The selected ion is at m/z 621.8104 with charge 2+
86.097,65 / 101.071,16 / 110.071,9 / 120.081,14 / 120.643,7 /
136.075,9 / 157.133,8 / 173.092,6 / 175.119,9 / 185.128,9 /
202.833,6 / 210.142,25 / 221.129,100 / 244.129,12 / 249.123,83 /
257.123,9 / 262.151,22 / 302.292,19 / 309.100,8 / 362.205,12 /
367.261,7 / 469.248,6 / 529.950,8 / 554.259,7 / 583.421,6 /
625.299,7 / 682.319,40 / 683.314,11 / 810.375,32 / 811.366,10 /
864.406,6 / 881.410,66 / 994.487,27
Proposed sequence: TFIAQGAYESR
Reliability: confident, 99%
Modified residues: none
Molecular formula: C55H83N15O18
Calculated mass: 1241.6041 Da
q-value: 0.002
Neutral mass: 1241.606 Da
Residues the ladder does not order: T1-F2, Y8-E9
Matched peaks: 86.097 is L/I immonium; 101.071 is Q immonium; 120.081 is F immonium; 136.075 is Y immonium; 157.133 is IA-28 internal; 175.119 is y1; 185.128 is IA internal; 221.129 is a2; 249.123 is b2; 257.123 is AQG internal; 262.151 is y2; 362.205 is b3; 554.259 is y4; 625.299 is y5; 682.319 is y6; 810.375 is y7; 881.410 is y8; 994.487 is y9

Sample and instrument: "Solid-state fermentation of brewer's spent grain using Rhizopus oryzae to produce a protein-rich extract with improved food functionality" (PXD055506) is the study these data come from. Organisms in this study: Hordeum vulgare and Rhizopus arrhizus. Proteins extracted in iST PreOmics Lyse buffer with focused ultrasonication, digested with the iST PreOmics kit; LC-MS/MS on a Q Exactive HF. Conditions of this sample: treatment: solid-state fermentation with Rhizopus oryzae; material: brewer's spent grain. Enzymatic digestion was performed using trypsin. Which instrument and fragmentation? Q Exactive HF and HCD.